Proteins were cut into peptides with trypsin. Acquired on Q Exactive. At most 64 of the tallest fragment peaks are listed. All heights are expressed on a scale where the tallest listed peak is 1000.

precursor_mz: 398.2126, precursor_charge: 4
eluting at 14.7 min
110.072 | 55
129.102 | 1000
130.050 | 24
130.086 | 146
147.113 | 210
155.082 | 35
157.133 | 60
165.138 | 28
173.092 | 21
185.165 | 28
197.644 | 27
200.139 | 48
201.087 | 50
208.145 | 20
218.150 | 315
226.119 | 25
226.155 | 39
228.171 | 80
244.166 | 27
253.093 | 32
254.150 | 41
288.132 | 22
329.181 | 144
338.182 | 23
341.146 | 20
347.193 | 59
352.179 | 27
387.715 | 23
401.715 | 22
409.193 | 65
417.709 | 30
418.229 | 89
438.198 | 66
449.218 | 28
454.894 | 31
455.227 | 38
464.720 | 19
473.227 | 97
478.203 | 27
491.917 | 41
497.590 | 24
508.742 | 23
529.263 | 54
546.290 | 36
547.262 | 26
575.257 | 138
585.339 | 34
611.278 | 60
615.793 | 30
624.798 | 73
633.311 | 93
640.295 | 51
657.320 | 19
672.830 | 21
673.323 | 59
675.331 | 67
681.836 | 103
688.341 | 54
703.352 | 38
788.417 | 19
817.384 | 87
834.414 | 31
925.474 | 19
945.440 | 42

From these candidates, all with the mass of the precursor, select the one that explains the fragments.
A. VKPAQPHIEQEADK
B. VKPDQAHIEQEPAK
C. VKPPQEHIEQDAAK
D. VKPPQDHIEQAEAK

(D)
In terms of matched b and y ions, the counts are 6 for A, 7 for B, 7 for C and 14 for D.

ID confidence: 99%
Identified fragments: y(1) (147.113) | y(2) (218.150) | y(3) (347.193) | y(4) (418.229) | y(5) (546.290) | y(6) (675.331) | y(7) (788.417) | y(8) (925.474) | y(11)(2+) (633.311) | y(12)(2+) (681.836) | y(12)(3+) (454.894) | y(13)(3+) (497.590) | b(2) (228.171) | b(7)(2+) (401.715) | y(1)-H2O (129.102) | y(1)-NH3 (130.086) | y(2)-H2O (200.139) | y(3)-H2O (329.181) | y(5)-NH3 (529.263) | y(6)-H2O (657.320) | y(11)-NH3(2+) (624.798) | y(12)-H2O(2+) (672.830) | y(12)-NH3(2+) (673.323) | internal-PQD (341.146) | internal-PPQD (438.198) | internal-PQDH (478.203) | internal-PPQDH (575.257) | internal-PPQDHI (688.341) | immonium H (110.072) | y(12)(3+) iso1 (455.227)